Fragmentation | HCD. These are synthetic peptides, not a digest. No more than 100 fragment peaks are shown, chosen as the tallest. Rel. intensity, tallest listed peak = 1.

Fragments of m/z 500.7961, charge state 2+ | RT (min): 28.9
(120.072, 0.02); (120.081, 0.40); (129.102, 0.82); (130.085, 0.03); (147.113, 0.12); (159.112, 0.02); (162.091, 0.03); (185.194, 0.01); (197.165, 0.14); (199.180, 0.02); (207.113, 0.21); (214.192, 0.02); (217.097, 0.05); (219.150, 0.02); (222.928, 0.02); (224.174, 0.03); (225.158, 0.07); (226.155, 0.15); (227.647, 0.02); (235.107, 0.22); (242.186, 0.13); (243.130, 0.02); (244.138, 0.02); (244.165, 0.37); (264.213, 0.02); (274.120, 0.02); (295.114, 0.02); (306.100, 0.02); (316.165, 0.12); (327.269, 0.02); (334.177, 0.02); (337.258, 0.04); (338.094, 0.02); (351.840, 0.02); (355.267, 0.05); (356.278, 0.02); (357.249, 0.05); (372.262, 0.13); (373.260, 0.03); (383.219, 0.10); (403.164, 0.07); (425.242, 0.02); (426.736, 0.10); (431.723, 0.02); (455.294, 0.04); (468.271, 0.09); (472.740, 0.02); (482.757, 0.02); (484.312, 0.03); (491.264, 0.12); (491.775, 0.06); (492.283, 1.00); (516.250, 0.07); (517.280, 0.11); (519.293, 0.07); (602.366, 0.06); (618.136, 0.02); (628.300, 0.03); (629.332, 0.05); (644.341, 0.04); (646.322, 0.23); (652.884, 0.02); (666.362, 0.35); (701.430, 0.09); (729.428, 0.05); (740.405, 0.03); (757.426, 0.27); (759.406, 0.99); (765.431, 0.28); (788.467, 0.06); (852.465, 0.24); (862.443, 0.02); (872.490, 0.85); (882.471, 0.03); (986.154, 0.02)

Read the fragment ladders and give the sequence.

The precursor, m/z 500.7961 with charge state 2+, has neutral mass 999.578 Da.

We read the y series from the C-terminus, starting from water plus a proton (19.018):
y1 147.113: +128.095 = K
y2 244.165: +97.052 = P
y3 357.249: +113.084 = L/I
y4 517.280: +160.031 = C(+57.02)
y5 646.322: +129.042 = E
y6 759.406: +113.084 = L/I
y7 872.490: +113.084 = L/I
Spacing between the final y ion and MH+: 128.09 = K

Series: b; read from: N-terminus; start: a proton (1.007):
b2 242.186: +241.179 = perhaps K + L/I (order unknown)
b3 355.267: +113.081 = L/I
b4 484.312: +129.045 = E
b5 644.341: +160.029 = C(+57.02)
b6 757.426: +113.085 = L/I
Going from the last b ion to the whole peptide (MH+ minus water): 225.15 = perhaps K + P (order unknown)

The peptide matched here is KLLEC(cam)LPK; its mass is calculated as 999.579 Da. Telling L from I takes more than these masses.

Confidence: firm, 99%
Labelled peaks:
* 147.113 = y1 +K
* 244.165 = y2 +P
* 357.249 = y3 +L
* 517.280 = y4 +C(cam)
* 646.322 = y5 +E
* 759.406 = y6 +L
* 872.490 = y7 +L
* 242.186 = b2 +KL
* 355.267 = b3 +L
* 484.312 = b4 +E
* 644.341 = b5 +C(cam)
* 757.426 = b6 +L
* 129.102 = y1-H2O
* 130.085 = y1-NH3
* 226.155 = y2-H2O
* 224.174 = b2-H2O
* 225.158 = b2-NH3
* 337.258 = b3-H2O
* 740.405 = b6-NH3
* 214.192 = a2
* 729.428 = a6
* 492.283 = precursor-NH3++
* 274.120 = C(cam)L internal
* 403.164 = LEC(cam) internal
* 516.250 = LLEC(cam) internal